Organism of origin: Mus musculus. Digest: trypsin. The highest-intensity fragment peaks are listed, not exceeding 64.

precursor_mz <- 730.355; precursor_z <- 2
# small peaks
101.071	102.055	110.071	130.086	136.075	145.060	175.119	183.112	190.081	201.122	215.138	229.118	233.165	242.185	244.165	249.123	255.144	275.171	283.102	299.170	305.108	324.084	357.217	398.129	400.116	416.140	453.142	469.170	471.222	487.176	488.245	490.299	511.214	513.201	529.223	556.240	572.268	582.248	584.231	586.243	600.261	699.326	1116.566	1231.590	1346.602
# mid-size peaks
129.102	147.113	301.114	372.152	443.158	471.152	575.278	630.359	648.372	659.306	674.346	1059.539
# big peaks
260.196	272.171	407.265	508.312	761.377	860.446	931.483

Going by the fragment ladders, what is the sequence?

The precursor sits at m/z 730.355 with charge 2+, so the neutral mass is 1458.695 Da.

From the C-terminus, the y series, with water plus one proton (19.018) as its origin:
y1 175.119: +156.101 = R
y2 272.171: +97.052 = P
y4 488.245: +216.074 = a gap (could be D + T, or E + S, in either order)
y5 575.278: +87.033 = S
y6 674.346: +99.068 = V
y7 761.377: +87.031 = S
y8 860.446: +99.069 = V
y9 931.483: +71.037 = A
y10 1059.539: +128.056 = Q
y11 1116.566: +57.027 = G
y12 1231.590: +115.024 = a mass that would fit D
Last y -> MH+ (whole peptide): 228.11 = a gap (could be D + L/I, or E + V, or M + P, in either order)

Reading from the N-terminal end, the b series starts at a proton (1.007):
b2 229.118: +228.111 = a gap (could be D + L/I, or E + V, or M + P, in either order)
b ion 529.223: +300.105 = a gap (could be H + Y, or N + W, in either order)
b ion 600.261: +71.038 = A
b ion 699.326: +99.065 = V

Partial sequence: [228.111][115.024]GQAVSVS[216.074]PR.

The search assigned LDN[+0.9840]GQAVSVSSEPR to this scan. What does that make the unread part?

LD weighs 228.111, for the gap of 228.111.
N[+0.9840] weighs 115.027, for the gap of 115.024.
SE weighs 216.075, for the gap of 216.074.
Peptide mass: 1458.695 Da (calculated).

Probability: 99%
Peak assignments:
- 761.377: y7
- 860.446: y8
- 931.483: y9
- 272.171: y2
- 575.278: y5
- 674.346: y6
- 301.114: int N[+0.9840]GQ
- 372.152: int N[+0.9840]GQA
- 1059.539: y10
- 1231.590: y12
- 175.119: y1
- 201.122: a2
- 1116.566: y11
- 229.118: b2
- 255.144: y2-NH3
- 488.245: y4
- 471.222: y4-NH3
- 600.261: b6
- 101.071: imm. Q
- 416.140: int DN[+0.9840]GQ
- 299.170: int QAV
- 699.326: b7
- 582.248: b6-H2O
- 529.223: b5
- 511.214: b5-H2O
- 102.055: imm. E
- 572.268: a6